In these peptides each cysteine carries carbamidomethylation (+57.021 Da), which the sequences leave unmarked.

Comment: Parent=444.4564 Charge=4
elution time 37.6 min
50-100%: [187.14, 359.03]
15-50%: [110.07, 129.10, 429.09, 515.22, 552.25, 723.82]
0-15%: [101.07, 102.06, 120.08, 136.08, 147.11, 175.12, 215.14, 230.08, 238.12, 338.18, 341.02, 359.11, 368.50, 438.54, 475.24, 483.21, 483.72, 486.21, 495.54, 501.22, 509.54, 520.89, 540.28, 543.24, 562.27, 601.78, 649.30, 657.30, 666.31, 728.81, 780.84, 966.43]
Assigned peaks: y1 +R at 175.12, y2 +Y at 338.18, y3 +H at 475.24, y3^2 at 238.12, y4 +S at 562.27, y5 +S at 649.30, y8 +SET at 966.43, y8^2 at 483.72, y9^2 +H at 552.25, y9^3 at 368.50, y10^2 +V at 601.78, y11^2 +E at 666.31, y12^2 +D at 723.82, y13^2 +N at 780.84, y13^3 at 520.89, b2 +TL at 215.14, y9-H2O^2 at 543.24, y11-H2O^2 at 657.30, a2 at 187.14, int(ND) at 230.08, Imm-E at 102.06, Imm-H at 110.07, Imm-Y at 136.08
Putative IDs:
1) TLNDEVHSETSSHYR - secure
Mass error: +2.6 ppm | Intensity explained: 59% | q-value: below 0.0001 | Neutral mass: 1773.796 Da

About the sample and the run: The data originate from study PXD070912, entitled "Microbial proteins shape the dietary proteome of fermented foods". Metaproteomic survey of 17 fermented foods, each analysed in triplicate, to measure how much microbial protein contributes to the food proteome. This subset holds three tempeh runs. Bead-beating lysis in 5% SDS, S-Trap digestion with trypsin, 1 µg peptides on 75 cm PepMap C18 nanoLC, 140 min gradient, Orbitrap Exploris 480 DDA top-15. The sample: material: tempeh; extract: SDS lysate, S-Trap tryptic peptides. Protease: trypsin. The measurements used Orbitrap Exploris 480 as the mass spectrometer and HCD for fragmentation.